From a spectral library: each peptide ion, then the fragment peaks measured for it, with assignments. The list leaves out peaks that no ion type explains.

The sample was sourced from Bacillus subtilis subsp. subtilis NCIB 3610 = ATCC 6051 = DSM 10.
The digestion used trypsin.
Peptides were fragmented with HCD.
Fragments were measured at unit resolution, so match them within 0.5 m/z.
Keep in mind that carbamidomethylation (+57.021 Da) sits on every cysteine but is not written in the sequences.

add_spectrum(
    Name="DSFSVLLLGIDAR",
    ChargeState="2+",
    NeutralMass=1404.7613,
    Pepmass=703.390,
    peaks=[(246.2,60,"y2"),(332.1,29,"b3-H2O"),(361.2,26,"y3"),(419.1,41,"b4-H2O"),(474.2,23,"y4"),(518.3,36,"b5-H2O"),(531.2,100,"y5"),(644.5,83,"y6"),(757.3,54,"y7"),(870.4,74,"y8"),(871.4,26,"y8 iso1"),(1056.7,26,"y10")]
)
Confidence: firm, 99%

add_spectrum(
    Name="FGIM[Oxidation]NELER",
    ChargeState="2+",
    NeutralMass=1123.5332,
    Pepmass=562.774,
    peaks=[(205.1,50,"b2"),(287.1,16,"y2-NH3"),(304.1,28,"y2"),(318.1,34,"b3"),(404.4,27,"y6^2"),(460.8,37,"y7^2"),(489.2,20,"y8^2"),(546.2,34,"y4"),(553.9,19,"precursor-H2O^2"),(660.2,85,"y5"),(661.2,22,"y5 iso1"),(807.3,100,"y6"),(808.3,28,"y6 iso1"),(977.4,39,"y8"),(978.4,18,"y8 iso1")]
)
Confidence: firm, 99%

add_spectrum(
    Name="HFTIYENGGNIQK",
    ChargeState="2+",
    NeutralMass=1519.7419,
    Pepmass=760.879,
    peaks=[(257.2,88,"a2"),(275.2,13,"y2"),(285.1,100,"b2"),(368.2,6,"b3-H2O"),(386.2,12,"b3"),(388.2,6,"y3"),(499.2,8,"b4"),(502.2,5,"y4"),(559.2,7,"y5"),(616.3,10,"y6"),(634.2,6,"a5"),(662.2,7,"b5"),(730.2,11,"y7"),(791.2,7,"b6"),(859.4,10,"y8"),(962.3,5,"b8"),(1019.4,5,"b9"),(1022.4,16,"y9"),(1023.5,7,"y9 iso1"),(1133.4,15,"b10"),(1134.5,5,"b10 iso1"),(1135.5,8,"y10")]
)
Confidence: firm, 99%

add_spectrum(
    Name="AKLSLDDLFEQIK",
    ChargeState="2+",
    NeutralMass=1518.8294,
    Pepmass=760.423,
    peaks=[(260.1,40,"y2"),(295.2,82,"b3-H2O"),(313.2,100,"b3"),(371.2,61,"y3-NH3"),(388.2,42,"y3"),(517.2,44,"y4"),(664.2,63,"y5"),(724.9,48,"y12^2"),(777.3,46,"y6"),(1007.5,74,"y8"),(1120.5,50,"y9")]
)
Confidence: firm, 99%

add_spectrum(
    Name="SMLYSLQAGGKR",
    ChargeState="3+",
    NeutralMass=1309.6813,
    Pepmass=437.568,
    peaks=[(201.1,53,"b2-H2O"),(219.1,46,"b2"),(365.4,38,"y7^2"),(409.0,85,"y8^2"),(417.2,61,"y4"),(488.3,84,"y5"),(490.5,100,"y9^2"),(547.0,66,"y10^2"),(616.2,64,"y6"),(729.3,35,"y7"),(816.4,79,"y8")]
)
Confidence: firm, 99%